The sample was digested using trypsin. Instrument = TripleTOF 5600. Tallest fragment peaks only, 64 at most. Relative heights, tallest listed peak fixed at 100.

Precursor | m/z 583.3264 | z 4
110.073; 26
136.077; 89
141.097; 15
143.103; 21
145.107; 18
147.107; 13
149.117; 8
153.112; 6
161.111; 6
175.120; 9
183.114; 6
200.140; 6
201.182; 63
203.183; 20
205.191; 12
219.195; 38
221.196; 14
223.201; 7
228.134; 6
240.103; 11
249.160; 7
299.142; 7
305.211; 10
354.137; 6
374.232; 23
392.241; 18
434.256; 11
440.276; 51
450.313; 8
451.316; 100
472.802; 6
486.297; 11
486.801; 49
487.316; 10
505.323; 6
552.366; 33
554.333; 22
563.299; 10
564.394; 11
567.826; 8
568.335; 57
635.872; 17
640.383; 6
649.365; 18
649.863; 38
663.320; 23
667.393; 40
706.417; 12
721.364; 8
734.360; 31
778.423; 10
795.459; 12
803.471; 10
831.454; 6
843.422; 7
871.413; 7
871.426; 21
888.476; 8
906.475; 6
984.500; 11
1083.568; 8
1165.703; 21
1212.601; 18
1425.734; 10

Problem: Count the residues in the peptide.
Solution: 15 residues.

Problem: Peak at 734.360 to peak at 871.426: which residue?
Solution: The residue matching the gap of 137.066 is histidine (H), residue mass 137.059.

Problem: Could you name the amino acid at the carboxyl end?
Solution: Lysine, K.

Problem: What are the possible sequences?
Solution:
- [+304.2054]-ENDAHLVEVNLNNIK[+304.2054] | 99%

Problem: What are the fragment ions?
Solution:
mz,ion
110.073,imm. H
305.211,intact tag
434.256,b1
451.316,y1
564.394,y2
663.320,b3
734.360,b4
843.422,a5
871.426,b5
984.500,b6
1083.568,b7
1212.601,b8
1425.734,b10

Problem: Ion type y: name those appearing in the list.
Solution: y1 and y2.

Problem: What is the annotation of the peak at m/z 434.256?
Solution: m/z 434.256 = b1; the first residue (E), charge 1+.

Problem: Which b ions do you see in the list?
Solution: b1, b3, b4, b5, b6, b7, b8 and b10.

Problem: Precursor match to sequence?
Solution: That is an error of -3.7 ppm, since the calculated m/z is 583.3286.